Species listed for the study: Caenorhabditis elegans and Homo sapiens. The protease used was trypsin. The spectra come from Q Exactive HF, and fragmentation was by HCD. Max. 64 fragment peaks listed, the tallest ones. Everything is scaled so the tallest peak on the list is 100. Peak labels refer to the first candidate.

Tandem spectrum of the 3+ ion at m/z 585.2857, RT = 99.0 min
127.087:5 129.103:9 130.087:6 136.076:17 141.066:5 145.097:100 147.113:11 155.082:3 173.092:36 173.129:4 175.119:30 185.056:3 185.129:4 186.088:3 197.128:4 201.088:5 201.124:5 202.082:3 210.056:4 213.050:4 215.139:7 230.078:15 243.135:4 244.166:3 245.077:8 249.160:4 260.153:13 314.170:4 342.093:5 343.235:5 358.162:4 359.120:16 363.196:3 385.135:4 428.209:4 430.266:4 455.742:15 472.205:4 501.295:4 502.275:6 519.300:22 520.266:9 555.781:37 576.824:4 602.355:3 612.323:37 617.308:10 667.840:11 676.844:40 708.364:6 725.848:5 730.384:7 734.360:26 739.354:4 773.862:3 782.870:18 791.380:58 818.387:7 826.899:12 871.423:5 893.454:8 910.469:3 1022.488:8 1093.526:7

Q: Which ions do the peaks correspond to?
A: y1 +R 175.119, y4 +STR 519.300, y4++ 260.153, y7 +YLD 910.469, y7++ 455.742, y8++ +E 520.266, y9++ +A 555.781, y10++ +L 612.323, y11++ +E 676.844, y12++ +D 734.360, y13++ +N 791.380, y14++ +A 826.899, b2 +TA 173.092, y4-H2O 501.295, y4-NH3 502.275, y6-NH3 730.384, y7-NH3 893.454, y8-NH3 1022.488, y9-NH3 1093.526, y11-H2O++ 667.840, y12-NH3++ 725.848, y13-NH3++ 782.870, y14-NH3++ 818.387, b2-H2O 155.082, b4-NH3 385.135, a2 145.097, internal LA 185.129, internal AN 186.088, internal AE 201.088, internal ND-CO 202.082, internal EL-CO 215.139, internal ND 230.078, internal EL 243.135, internal DE 245.077, internal ELA 314.170, internal DEL 358.162, internal NDE 359.120, internal NDEL 472.205, imm Y 136.076

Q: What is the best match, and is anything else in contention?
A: TANDELAEYLDSTRR (99%)

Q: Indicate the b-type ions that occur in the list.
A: b2.

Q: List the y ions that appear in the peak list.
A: y1, y4, y7, y8, y9, y10, y11, y12, y13 and y14.